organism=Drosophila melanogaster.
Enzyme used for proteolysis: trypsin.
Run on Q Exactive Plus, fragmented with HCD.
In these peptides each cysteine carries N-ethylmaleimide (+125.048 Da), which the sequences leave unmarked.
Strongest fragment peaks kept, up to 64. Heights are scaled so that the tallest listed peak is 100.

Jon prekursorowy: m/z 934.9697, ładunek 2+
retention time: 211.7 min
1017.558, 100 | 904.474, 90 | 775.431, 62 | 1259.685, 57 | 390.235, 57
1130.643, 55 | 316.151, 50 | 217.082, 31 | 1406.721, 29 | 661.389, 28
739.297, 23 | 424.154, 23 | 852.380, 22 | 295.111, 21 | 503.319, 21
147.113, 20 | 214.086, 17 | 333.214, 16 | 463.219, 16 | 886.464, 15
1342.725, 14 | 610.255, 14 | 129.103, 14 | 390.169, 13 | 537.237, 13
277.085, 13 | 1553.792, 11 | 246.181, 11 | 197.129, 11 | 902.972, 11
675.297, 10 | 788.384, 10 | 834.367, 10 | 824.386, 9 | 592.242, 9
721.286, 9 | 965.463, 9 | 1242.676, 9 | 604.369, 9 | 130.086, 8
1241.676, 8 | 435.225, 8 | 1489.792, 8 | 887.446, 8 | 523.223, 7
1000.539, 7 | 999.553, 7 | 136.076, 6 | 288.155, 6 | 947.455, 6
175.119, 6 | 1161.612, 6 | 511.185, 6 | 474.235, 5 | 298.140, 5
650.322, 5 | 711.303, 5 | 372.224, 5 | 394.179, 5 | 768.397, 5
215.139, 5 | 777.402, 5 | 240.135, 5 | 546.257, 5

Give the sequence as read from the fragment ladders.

The precursor at m/z 934.9697 with charge 2+ has a neutral mass of 1867.925 Da.

y series | from C-terminus | start H2O + H+ (19.018):
y1 147.113: +128.095 = K
y2 246.181: +99.068 = V
y3 333.214: +87.033 = S
y4 390.235: +57.021 = G
y5 503.319: +113.084 = L/I
y6 604.369: +101.050 = T
y7 661.389: +57.020 = G
y8 775.431: +114.042 = N
y9 904.474: +129.043 = E
y10 1017.558: +113.084 = L/I
y11 1130.643: +113.085 = L/I
y12 1259.685: +129.042 = E
y13 1406.721: +147.036 = M(+15.99)
y14 1553.792: +147.071 = F
Whole peptide (MH+) minus the last y ion: 315.14 = a gap that could be E + W

b series, read from the N-terminus, starting from a proton (1.007):
b2 217.082: +216.075 = a gap that could be D + T, or E + S
b3 316.151: +99.069 = V
b4 463.219: +147.068 = F
b5 610.255: +147.036 = M(+15.99)
b6 739.297: +129.042 = E
b7 852.380: +113.083 = L/I
b8 965.463: +113.083 = L/I

These steps get as far as (216.075 Da)VFM[Oxidation]ELLENGTLGSVK, leaving the gaps open. Leu and Ile weigh the same, so both are written L.

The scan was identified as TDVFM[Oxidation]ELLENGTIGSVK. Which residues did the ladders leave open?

216.075 Da is TD, whose residues add up to 216.075.
Calculated mass 1867.924 Da; observed 1867.925 Da.

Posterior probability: 99%
Assigned peaks: 129.103 -> y1-18 | 130.086 -> y1-17 | 147.113 -> y1 | 197.129 -> int(TI-18) | 215.139 -> int(TI) | 217.082 -> b2 | 246.181 -> y2 | 277.085 -> int(M[Oxidation]E) | 288.155 -> a3 | 295.111 -> int(FM[Oxidation]) | 298.140 -> b3-18 | 316.151 -> b3 | 333.214 -> y3 | 372.224 -> y4-18 | 390.169 -> int(M[Oxidation]EL) | 390.235 -> y4 | 394.179 -> int(VFM[Oxidation]) | 424.154 -> int(FM[Oxidation]E) | 435.225 -> a4 | 463.219 -> b4 | 503.319 -> y5 | 523.223 -> int(VFM[Oxidation]E) | 537.237 -> int(FM[Oxidation]EL) | 546.257 -> b5-64 | 592.242 -> b5-18 | 604.369 -> y6 | 610.255 -> b5 | 661.389 -> y7 | 675.297 -> b6-64 | 711.303 -> a6 | 721.286 -> b6-18 | 739.297 -> b6 | 768.397 -> y14-18^2+ | 775.431 -> y8 | 777.402 -> y14^2+ | 788.384 -> b7-64 | 824.386 -> a7 | 834.367 -> b7-18 | 852.380 -> b7 | 886.464 -> y9-18 | 887.446 -> y9-17 | 902.972 -> p-64^2+ | 904.474 -> y9 | 947.455 -> b8-18 | 965.463 -> b8 | 999.553 -> y10-18 | 1000.539 -> y10-17 | 1017.558 -> y10 | 1130.643 -> y11 | 1241.676 -> y12-18 | 1242.676 -> y12-18 iso1 | 1259.685 -> y12 | 1342.725 -> y13-64 | 1406.721 -> y13 | 1489.792 -> y14-64 | 1553.792 -> y14